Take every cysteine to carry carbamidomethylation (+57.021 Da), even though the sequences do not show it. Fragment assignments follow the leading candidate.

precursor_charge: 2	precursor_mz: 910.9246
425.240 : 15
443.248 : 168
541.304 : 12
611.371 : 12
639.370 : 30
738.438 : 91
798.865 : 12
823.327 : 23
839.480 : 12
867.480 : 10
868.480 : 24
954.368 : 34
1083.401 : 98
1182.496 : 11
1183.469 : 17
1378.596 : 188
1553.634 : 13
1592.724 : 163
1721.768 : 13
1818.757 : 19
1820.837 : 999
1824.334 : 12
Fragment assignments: y7 823.327, y8 954.368, y9 1083.401, y12 1378.596, y13 1592.724, y14 1721.768, b3 443.248, b5 639.370, b6 738.438, b7 867.480, b3-H2O 425.240, a5 611.371, a7 839.480, p 1820.837
Possible peptides:
- VEK[+86.0368]PVVEMDGDEMTR	0.90
Backbone bonds with an ion: 7 of 14
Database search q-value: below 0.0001
Protein match: Isocitrate dehydrogenase [NADP], mitochondrial (Idh2, P54071)
Species: Mus musculus
Order not shown by the fragments: P4-V5, D9-R15

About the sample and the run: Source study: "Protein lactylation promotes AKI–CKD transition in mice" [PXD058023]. The sample is from Mus musculus. Sample details: material: kidney. Enzyme used for proteolysis: trypsin. MS/MS acquired on timsTOF Pro. The software merged each recognised isotope cluster into one peak at charge 1.